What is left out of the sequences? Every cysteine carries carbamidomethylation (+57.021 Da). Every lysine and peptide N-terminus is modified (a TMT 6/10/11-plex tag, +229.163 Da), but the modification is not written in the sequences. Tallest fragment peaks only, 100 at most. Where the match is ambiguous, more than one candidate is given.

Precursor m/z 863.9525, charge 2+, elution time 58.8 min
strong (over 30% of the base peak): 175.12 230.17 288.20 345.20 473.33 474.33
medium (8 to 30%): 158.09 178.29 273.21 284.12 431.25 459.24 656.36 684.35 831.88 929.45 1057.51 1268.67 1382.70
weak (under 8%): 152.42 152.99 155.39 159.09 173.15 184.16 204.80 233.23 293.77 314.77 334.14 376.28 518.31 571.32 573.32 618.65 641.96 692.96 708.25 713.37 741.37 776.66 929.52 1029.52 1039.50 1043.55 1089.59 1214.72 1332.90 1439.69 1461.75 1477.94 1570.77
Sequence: DNPQGTSQVPADLR
Assignment confidence: high
Formula: C69[13C]4H120N21[15N]O26 | Calculated monoisotopic mass: 1725.8849 Da | Matched intensity: 59% | Bond coverage: 9 of 13 | Protein's organism: Mus musculus | Observed mass: 1725.890 Da | Residues the ladder does not order: P3-Q4, T6-S7, P10-D12
Labelled peaks:
288.20,y(2)
230.17,intact tag
345.20,b(1)
175.12,y(1)
459.24,b(2)
684.35,b(4)
284.12,int(PAD)
1382.70,y(13)
656.36,a(4)
1268.67,y(12)
158.09,y(1)-NH3
431.25,a(2)
1057.51,b(8)
929.45,b(7)
571.32,y(5)
1439.69,b(12)
1029.52,a(8)
1043.55,y(10)
1039.50,b(8)-H2O
741.37,b(5)

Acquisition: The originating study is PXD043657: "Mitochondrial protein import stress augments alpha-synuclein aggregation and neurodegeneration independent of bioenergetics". The material is from Mus musculus. Recorded for this sample: material: spinal cord, Triton X-100 insoluble fraction; extract: 0.5% Triton X-100 insoluble fraction. Enzymatic digestion was performed using trypsin. Measurements were performed with Orbitrap Fusion Lumos as the instrument.